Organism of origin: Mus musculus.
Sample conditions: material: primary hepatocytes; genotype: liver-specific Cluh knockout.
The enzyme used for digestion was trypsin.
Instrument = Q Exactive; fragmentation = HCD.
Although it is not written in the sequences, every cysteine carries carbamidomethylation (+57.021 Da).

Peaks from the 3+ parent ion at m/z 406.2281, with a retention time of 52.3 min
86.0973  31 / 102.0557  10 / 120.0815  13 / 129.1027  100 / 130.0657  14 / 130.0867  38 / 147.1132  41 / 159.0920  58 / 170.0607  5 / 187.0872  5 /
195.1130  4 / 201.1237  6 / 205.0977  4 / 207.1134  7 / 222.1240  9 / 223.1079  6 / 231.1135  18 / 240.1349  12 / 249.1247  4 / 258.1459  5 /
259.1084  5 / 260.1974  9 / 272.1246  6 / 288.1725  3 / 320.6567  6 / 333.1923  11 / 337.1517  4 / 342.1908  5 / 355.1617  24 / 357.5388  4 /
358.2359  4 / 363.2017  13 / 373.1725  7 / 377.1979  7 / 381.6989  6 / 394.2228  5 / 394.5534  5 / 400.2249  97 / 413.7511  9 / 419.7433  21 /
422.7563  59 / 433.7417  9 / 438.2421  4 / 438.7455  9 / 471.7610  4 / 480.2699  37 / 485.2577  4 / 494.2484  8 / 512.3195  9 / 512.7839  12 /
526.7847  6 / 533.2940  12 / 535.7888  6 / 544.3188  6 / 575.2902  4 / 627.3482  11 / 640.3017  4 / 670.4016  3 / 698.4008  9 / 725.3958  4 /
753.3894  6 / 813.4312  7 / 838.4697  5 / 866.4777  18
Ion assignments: 86.0973 imm. L/I, 102.0557 a1, 129.1027 y1-H2O, 130.0867 y1-NH3, 147.1132 y1, 159.0920 imm. W, 187.0872 b3^2, 240.1349 b2-H2O, 258.1459 b2, 320.6567 b5-H2O^2, 333.1923 y2, 355.1617 b3-H2O, 358.2359 y5^2, 373.1725 b3, 377.1979 b6-H2O^2, 400.2249 precursor-H2O^3, 413.7511 y6-H2O^2, 422.7563 y6^2, 433.7417 b7-H2O^2, 471.7610 y7-NH3^2, 480.2699 y7^2, 512.3195 int(ERIL), 526.7847 b8-H2O^2, 535.7888 b8^2, 544.3188 y8^2, 640.3017 b5-H2O, 753.3894 b6-H2O, 866.4777 b7-H2O
Match: EKDERILWK (99%)
Chemical formula: C55H89N15O16; Monoisotopic mass: 1215.6612 Da; Error: +1.1 ppm; Matched intensity: 70%; Bonds covered: 6 of 8; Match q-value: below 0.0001; Order taken from the database: R5-L7